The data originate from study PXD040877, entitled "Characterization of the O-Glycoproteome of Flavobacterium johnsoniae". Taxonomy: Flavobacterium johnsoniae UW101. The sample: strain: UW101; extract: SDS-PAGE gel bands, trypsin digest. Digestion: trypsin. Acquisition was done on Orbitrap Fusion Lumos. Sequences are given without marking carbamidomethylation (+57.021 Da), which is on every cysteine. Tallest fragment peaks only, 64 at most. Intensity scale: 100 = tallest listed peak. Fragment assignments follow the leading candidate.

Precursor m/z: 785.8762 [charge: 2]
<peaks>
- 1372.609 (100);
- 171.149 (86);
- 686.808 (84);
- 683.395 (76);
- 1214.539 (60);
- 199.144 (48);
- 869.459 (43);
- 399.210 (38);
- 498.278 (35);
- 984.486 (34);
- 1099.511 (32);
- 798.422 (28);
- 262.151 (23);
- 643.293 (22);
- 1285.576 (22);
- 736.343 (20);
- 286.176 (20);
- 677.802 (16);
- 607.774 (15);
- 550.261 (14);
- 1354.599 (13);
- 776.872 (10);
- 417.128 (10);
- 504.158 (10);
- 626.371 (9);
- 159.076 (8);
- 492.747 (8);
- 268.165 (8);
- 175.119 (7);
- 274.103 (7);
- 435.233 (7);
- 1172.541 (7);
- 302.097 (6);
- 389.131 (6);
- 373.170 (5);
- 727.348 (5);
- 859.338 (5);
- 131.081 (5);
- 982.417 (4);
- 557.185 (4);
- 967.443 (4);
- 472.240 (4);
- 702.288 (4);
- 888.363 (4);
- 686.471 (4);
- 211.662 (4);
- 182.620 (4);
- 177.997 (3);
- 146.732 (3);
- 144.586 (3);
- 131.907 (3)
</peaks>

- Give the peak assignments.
  y1 +R at 175.12 | y2 +S at 262.15 | y3 +H at 399.21 | y4 +V at 498.28 | y5 +K at 626.37 | y6 +G at 683.40 | y7 +D at 798.42 | y8 +A at 869.46 | y8 2+ at 435.23 | y9 +D at 984.49 | y9 2+ at 492.75 | y10 +D at 1099.51 | y10 2+ at 550.26 | y11 +D at 1214.54 | y11 2+ at 607.77 | y12 +A at 1285.58 | y12 2+ at 643.29 | y13 +S at 1372.61 | y13 2+ at 686.81 | y14 2+ +V at 736.34 | b2 +VV at 199.14 | b3 +S at 286.18 | b5 +AD at 472.24 | b7 +DD at 702.29 | b9 +AD at 888.36 | b12 +GKV at 1172.54 | y13-H2O at 1354.60 | y13-H2O 2+ at 677.80 | b3-H2O at 268.17 | a2 at 171.15 | prec-H2O 2+ at 776.87 | internal SA-CO at 131.08 | internal SA at 159.08 | internal SAD at 274.10 | internal ADD at 302.10 | internal VSAD at 373.17 | internal SADD at 389.13 | internal ADDD at 417.13

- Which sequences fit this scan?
  1) VVSADDDADGKVHSR (99%)